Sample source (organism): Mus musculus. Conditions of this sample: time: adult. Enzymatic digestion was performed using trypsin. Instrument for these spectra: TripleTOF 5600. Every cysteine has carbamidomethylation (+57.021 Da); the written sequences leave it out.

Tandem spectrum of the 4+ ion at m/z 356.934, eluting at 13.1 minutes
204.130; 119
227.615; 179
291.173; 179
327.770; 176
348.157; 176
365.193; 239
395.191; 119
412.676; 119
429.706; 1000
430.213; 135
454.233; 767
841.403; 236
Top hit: KRDNTNEIYSGK 0.90
Modifications: none
Chemical formula: C59H97N19O22
Calculated mass: 1423.7056 Da
Matched intensity: 60%
Backbone bonds with an ion: 3 of 11
Organism: Mus musculus
Measured neutral mass: 1423.707 Da
Matched peaks: 204.130 -> y2; 227.615 -> y4++; 429.706 -> b7++; 454.233 -> y4